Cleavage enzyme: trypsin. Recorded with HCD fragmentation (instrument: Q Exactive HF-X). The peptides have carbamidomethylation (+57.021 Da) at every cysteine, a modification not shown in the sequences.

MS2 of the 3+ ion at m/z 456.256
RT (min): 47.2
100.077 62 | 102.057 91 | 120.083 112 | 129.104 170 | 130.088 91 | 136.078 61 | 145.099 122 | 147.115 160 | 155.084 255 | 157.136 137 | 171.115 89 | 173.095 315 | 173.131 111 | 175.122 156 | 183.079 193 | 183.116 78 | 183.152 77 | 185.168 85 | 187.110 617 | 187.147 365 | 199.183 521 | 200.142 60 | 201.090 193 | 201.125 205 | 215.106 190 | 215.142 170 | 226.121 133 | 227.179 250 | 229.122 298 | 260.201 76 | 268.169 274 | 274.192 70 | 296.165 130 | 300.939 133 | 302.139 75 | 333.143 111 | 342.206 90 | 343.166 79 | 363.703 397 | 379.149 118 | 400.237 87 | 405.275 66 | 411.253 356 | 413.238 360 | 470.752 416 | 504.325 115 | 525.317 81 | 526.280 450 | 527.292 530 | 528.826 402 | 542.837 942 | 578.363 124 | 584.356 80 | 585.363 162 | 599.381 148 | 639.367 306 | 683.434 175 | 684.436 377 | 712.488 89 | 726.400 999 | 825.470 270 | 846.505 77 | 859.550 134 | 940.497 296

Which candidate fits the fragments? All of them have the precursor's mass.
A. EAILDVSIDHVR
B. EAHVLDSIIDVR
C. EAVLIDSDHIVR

EAILDVSIDHVR, candidate A. Totals of matched b and y ions: 13 for A, 3 for B and 7 for C.

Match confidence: near certain, 99%
Fragment annotation:
102.057: a1
173.095: a2
175.122: y1
183.079: b2-H2O
201.090: b2
274.192: y2
296.165: b3-H2O
302.139: internal-DVS
342.206: internal-ILD
363.703: y6 2+
411.253: y3
413.238: y7 2+
470.752: y8 2+
526.280: y4
527.292: y9 2+
639.367: y5
726.400: y6
825.470: y7
940.497: y8